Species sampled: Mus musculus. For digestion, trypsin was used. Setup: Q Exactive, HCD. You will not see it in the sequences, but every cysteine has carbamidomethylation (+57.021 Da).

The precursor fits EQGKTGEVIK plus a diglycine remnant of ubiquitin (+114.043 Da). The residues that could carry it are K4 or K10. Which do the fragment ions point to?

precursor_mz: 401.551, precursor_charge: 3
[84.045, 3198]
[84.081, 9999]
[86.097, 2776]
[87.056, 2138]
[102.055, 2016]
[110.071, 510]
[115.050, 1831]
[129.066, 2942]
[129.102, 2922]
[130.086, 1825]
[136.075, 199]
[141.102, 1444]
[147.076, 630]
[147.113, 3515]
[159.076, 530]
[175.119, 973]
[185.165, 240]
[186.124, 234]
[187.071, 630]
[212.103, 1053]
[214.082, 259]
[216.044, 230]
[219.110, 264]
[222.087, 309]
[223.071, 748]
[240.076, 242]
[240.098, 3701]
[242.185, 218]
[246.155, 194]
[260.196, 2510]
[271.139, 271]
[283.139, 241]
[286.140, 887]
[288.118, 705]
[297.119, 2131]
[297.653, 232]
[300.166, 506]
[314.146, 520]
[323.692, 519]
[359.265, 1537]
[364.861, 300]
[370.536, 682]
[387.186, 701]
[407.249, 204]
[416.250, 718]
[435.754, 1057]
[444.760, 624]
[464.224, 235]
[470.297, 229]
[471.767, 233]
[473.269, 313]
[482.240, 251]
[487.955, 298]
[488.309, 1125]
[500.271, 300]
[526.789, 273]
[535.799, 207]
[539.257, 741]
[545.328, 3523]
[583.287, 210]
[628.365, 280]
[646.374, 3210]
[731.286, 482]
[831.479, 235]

There is a fit between y1 at 147.113, y5 at 545.328 and y6 at 646.374 and K4, and none between y1 at 147.113, y5 at 545.328 and y6 at 646.374 and K10. The site is K4, that is, EQGK[+114.0429]TGEVIK.

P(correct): 0.99
Annotated peaks: 147.113: y1 | 260.196: y2 | 359.265: y3 | 488.309: y4 | 545.328: y5 | 646.374: y6 | 323.692: y6^2+ | 444.760: y7^2+ | 473.269: y8^2+ | 129.102: y1-H2O | 130.086: y1-NH3 | 242.185: y2-H2O | 470.297: y4-H2O | 628.365: y6-H2O | 435.754: y7-H2O^2+ | 240.098: b2-H2O | 297.119: b3-H2O | 539.257: b4-H2O | 102.055: a1 | 159.076: int. TG | 187.071: int. GE | 286.140: int. GEV | 288.118: int. TGE | 300.166: int. GK[+114.0429] | 387.186: int. TGEV | 84.045: immonium E-H2O | 84.081: immonium K-NH3 | 86.097: immonium L/I